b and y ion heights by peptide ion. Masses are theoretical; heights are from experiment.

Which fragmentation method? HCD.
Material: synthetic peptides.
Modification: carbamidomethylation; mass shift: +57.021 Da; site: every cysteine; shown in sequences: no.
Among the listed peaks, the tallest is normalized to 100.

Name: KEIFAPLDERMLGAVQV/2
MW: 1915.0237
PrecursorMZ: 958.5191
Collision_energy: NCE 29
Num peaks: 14
118.086 8 y1
246.145 20 y2
258.145 23 b2
371.229 31 b3
518.297 22 b4
589.334 71 b5
786.416 18 b14^2
835.950 29 b15^2
899.980 54 b16^2
914.498 23 b8
1002.540 30 y9
1327.704 100 y12
1398.741 24 y13
1545.809 7 y14

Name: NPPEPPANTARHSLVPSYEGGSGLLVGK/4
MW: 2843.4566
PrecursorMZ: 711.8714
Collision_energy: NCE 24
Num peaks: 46
147.113 2 y1
204.134 21 y2
212.103 24 b2
303.203 11 y3
309.156 2 b3
337.216 1 y7^2
394.237 2 y9^2
416.287 6 y4
438.198 6 b4
457.225 2 b13^3
458.759 4 y10^2
494.920 5 b14^3
527.943 16 b15^3
529.371 2 y5
540.290 7 y11^2
560.294 2 b16^3
586.392 9 y6
589.304 7 b17^3
632.333 100 y13^2
643.659 5 b18^3
673.424 8 y7
681.867 6 y14^2
685.334 5 b13^2
686.673 24 b19^3
705.680 11 b20^3
724.687 3 b21^3
730.446 18 y8
741.876 18 b14^2
753.698 2 b22^3
772.705 3 b23^3
787.467 70 y9
791.410 95 b15^2
803.096 20 y24^3
810.400 5 b24^3
839.937 1 b16^2
846.110 2 y25^3
848.094 4 b25^3
878.461 27 y26^3
883.453 10 b17^2
916.510 22 y10
964.984 4 b18^2
1029.506 2 b19^2
1079.573 7 y11
1158.554 2 b23^2
1166.605 6 y12
1263.658 12 y13

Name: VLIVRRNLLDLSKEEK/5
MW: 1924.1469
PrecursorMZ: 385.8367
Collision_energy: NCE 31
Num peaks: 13
147.113 84 y1
213.160 12 b2
267.150 12 y4^2
276.155 50 y2
310.666 31 y5^2
322.219 5 b8^3
367.208 86 y6^2
405.198 65 y3
533.293 69 y4
596.880 21 b10^2
620.325 100 y5
733.409 10 y6
848.436 13 y7

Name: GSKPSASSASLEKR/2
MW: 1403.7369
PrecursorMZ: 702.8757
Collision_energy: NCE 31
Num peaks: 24
175.119 7 y1
273.156 5 b3
303.214 11 y2
370.208 3 b4
432.257 1 y3
439.241 1 y8^2
457.241 1 b5
474.759 2 y9^2
518.275 2 y10^2
528.278 2 b6
566.801 40 y11^2
615.310 1 b7
630.849 17 y12^2
632.373 4 y5
674.365 1 y13^2
702.342 11 b8
773.379 1 b9
790.442 7 y7
877.474 13 y8
948.511 8 y9
1035.543 12 y10
1102.537 4 b12
1132.596 100 y11
1230.632 2 b13

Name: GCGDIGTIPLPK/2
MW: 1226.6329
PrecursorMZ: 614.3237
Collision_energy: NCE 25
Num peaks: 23
147.113 2 y1
218.059 39 b2
244.166 37 y2
275.081 7 b3
357.250 3 y3
390.108 29 b4
419.773 1 y8^2
454.302 54 y4
503.192 31 b5
505.798 1 y10^2
560.213 4 b6
567.386 10 y5
585.813 5 y11^2
661.261 4 b7
668.434 11 y6
725.456 100 y7
774.345 10 b8
838.540 26 y8
871.398 1 b9
953.567 9 y9
984.482 7 b10
1010.588 52 y10
1081.535 1 b11

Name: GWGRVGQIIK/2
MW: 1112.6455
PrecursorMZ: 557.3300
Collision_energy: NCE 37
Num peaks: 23
147.113 56 y1
244.108 15 b2
260.197 29 y2
278.653 1 b5^2
301.130 1 b3
307.164 1 b6^2
371.193 11 b7^2
373.281 3 y3
407.269 1 y7^2
427.735 3 b8^2
435.780 1 y8^2
457.231 9 b4
501.340 1 y4
528.819 2 y9^2
556.299 3 b5
558.361 3 y5
613.320 6 b6
657.429 2 y6
741.379 100 b7
813.531 1 y7
854.463 70 b8
870.552 10 y8
967.547 14 b9

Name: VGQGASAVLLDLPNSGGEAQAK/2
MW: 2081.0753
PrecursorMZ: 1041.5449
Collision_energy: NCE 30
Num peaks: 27
147.113 4 y1
218.150 5 y2
285.156 5 b3
342.177 3 b4
346.208 4 y3
413.214 5 b5
417.246 7 y4
500.246 3 b6
546.288 3 y5
571.283 15 b7
603.310 6 y6
660.331 7 y7
670.352 21 b8
747.363 11 y8
783.436 14 b9
861.406 5 y9
896.520 6 b10
958.459 100 y10
1011.547 10 b11
1071.543 37 y11
1124.631 4 b12
1186.570 50 y12
1299.654 42 y13
1412.738 49 y14
1511.806 24 y15
1582.844 12 y16
1669.875 10 y17

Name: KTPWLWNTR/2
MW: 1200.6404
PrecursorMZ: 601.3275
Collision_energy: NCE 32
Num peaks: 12
175.119 4 y1
230.150 10 b2
276.167 1 y2
390.210 5 y3
438.230 1 y6^2
486.756 68 y7^2
537.280 7 y8^2
576.289 26 y4
689.373 49 y5
875.452 31 y6
972.505 100 y7
1073.553 17 y8

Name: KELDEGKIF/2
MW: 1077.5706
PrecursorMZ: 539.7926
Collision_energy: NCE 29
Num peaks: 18
166.086 26 y1
258.145 7 b2
279.170 40 y2
371.229 10 b3
400.711 19 b7^2
407.265 3 y3
411.224 1 y7^2
457.253 100 b8^2
464.287 7 y4
486.256 17 b4
593.329 8 y5
615.298 8 b5
672.320 14 b6
708.356 6 y6
800.415 55 b7
821.440 14 y7
913.499 8 b8
950.483 12 y8

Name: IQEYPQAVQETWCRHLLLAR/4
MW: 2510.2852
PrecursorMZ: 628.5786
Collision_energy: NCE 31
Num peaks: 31
175.119 8 y1
242.150 36 b2
246.156 2 y2
359.240 2 y3
371.193 18 b3
439.788 1 y7^2
442.580 1 y10^3
472.324 5 y4
485.594 1 y11^3
519.803 3 y8^2
528.281 2 y12^3
534.256 11 b4
561.303 4 y13^3
584.982 2 y14^3
585.408 2 y5
612.843 7 y9^2
627.669 2 y15^3
631.309 2 b5
660.020 100 y16^3
663.367 19 y10^2
714.374 11 y17^3
722.467 3 y6
727.888 28 y11^2
759.367 6 b6
791.917 71 y12^2
830.404 8 b7
841.451 32 y13^2
876.970 59 y14^2
940.999 24 y15^2
989.526 45 y16^2
1071.057 4 y17^2

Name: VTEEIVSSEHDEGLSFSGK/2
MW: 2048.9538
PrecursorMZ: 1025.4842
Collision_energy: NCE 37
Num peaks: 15
147.113 31 y1
201.123 54 b2
204.134 35 y2
291.166 78 y3
438.235 28 y4
459.209 100 b4
525.267 48 y5
572.293 25 b5
695.372 50 y7
824.415 35 y8
939.442 44 y9
1076.501 37 y10
1292.575 35 y12
1379.607 62 y13
1478.676 40 y14

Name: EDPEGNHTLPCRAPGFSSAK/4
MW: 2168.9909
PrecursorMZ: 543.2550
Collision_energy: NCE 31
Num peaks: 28
147.113 8 y1
218.150 3 y2
245.077 10 b2
305.182 2 y3
342.130 1 b3
347.182 1 y7^2
392.214 1 y4
393.198 10 y11^3
430.892 1 y12^3
460.751 1 y9^2
510.261 6 y14^3
540.766 2 y10^2
548.275 2 y15^3
567.283 30 y16^3
589.293 78 y11^2
596.304 1 y6
610.297 22 y17^3
642.648 100 y18^3
645.835 15 y12^2
680.990 4 y19^3
693.357 3 y7
696.359 12 y13^2
764.394 1 y8
764.888 3 y14^2
821.910 1 y15^2
850.420 5 y16^2
914.942 1 y17^2
1177.578 1 y11

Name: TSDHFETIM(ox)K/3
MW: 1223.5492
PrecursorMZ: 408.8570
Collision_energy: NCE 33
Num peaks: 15
147.113 100 y1
189.087 17 b2
294.148 87 y2
359.146 5 b6^2
407.232 31 y3
441.173 13 b4
461.229 33 y7^2
508.280 25 y4
518.742 7 y8^2
562.258 17 y9^2
588.241 12 b5
637.323 20 y5
717.284 46 b6
784.391 28 y6
818.332 3 b7

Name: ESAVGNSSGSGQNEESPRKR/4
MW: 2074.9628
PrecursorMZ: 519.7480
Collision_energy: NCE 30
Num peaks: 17
175.119 5 y1
217.082 3 b2
288.119 4 b3
386.725 4 y6^2
429.885 4 y11^3
448.892 3 y12^3
451.246 4 y7^2
508.268 28 y8^2
558.252 8 b6
563.935 4 y16^3
572.297 12 y9^2
600.808 44 y10^2
644.324 29 y11^2
672.834 100 y12^2
716.350 34 y13^2
759.866 10 y14^2
845.399 4 y16^2